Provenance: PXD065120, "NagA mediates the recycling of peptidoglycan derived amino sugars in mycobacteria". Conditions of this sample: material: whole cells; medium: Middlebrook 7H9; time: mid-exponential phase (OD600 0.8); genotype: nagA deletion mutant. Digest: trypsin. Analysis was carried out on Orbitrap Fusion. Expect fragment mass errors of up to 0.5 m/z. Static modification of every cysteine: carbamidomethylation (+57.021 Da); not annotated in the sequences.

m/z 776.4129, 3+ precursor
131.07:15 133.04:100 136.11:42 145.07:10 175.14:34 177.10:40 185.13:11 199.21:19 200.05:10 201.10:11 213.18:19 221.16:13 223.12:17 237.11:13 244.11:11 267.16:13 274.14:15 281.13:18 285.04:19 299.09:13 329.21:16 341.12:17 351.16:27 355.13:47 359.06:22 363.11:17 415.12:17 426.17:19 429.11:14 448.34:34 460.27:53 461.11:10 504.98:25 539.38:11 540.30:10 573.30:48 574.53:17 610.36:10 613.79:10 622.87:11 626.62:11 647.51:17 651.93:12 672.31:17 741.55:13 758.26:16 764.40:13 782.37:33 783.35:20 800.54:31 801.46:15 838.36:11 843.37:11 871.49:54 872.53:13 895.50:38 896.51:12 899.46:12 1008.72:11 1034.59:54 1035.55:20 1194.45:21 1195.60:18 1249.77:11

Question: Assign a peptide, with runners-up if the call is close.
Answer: APSTPAEQILADVYAQVLGVER [high, 99%]

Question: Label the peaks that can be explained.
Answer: 175.14 y1 | 460.27 y4 | 573.30 y5 | 672.31 y6 | 800.54 y7 | 871.49 y8 | 1034.59 y9 | 782.37 b8 | 895.50 b9 | 448.34 b9++ | 647.51 b13++ | 329.21 a4 | 764.40 b8-H2O or b15++ | 136.11 imm Y | 461.11 y4 13C | 783.35 b8 13C | 801.46 y7 13C | 872.53 y8 13C | 896.51 b9 13C | 1035.55 y9 13C

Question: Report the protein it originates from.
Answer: Linear gramicidin synthetase subunit D (mps2, Q3L891), residues 533 to 554.

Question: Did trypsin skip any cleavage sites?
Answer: Missed sites: 0.